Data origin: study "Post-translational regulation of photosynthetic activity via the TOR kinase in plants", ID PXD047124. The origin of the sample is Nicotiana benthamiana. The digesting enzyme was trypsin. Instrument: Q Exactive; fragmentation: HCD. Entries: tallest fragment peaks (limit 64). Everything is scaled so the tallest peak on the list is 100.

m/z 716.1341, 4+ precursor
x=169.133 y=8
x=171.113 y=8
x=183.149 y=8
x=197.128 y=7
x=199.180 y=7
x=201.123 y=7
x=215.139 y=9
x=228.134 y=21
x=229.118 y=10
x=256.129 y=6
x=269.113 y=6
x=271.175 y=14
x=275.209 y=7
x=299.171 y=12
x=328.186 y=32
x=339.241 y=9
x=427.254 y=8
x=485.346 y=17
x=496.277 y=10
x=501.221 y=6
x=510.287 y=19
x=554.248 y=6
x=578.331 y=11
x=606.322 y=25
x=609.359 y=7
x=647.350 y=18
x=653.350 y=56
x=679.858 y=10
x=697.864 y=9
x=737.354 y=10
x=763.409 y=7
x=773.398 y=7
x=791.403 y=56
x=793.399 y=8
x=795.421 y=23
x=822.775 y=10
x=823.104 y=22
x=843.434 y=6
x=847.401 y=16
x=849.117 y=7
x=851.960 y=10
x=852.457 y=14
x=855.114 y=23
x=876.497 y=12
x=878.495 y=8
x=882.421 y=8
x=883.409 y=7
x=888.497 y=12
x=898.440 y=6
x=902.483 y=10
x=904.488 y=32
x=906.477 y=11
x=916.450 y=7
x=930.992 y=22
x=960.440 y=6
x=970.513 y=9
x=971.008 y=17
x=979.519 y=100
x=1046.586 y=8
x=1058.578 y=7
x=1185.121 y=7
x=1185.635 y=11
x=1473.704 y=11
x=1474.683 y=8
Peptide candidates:
1. IGGAPPPSGGLPGTLNSDEARDFGLPLKK	90%
Modified residues: none
Precursor mass error: -0.4 ppm
Intensity explained: 60%
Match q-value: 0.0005
Precursor neutral mass: 2860.507 Da
Order not fixed by the main ion series: I1-G2, P7-G10, N16-L25, P26-L27
Assignments: 171.113 (b(2)) | 197.128 (int TL-H2O) | 215.139 (int TL) | 228.134 (b(3)) | 256.129 (int PGT) | 271.175 (a(4)) | 275.209 (y(2)) | 299.171 (b(4)) | 339.241 (int PLK) | 485.346 (y(4)) | 653.350 (y(18)(3+)) | 763.409 (a(10)) | 773.398 (b(10)-H2O) | 791.403 (b(10)) | 795.421 (y(14)(2+)) | 822.775 (y(24)(3+)) | 823.104 (y(24)(3+) isotope) | 851.960 (y(15)(2+)) | 852.457 (y(15)(2+) isotope) | 855.114 (y(25)(3+)) | 876.497 (a(11)) | 902.483 (y(16)(2+)) | 904.488 (b(11)) | 930.992 (y(17)(2+)) | 970.513 (y(18)-H2O(2+)) | 971.008 (y(18)-NH3(2+)) | 979.519 (y(18)(2+)) | 1185.121 (y(23)(2+))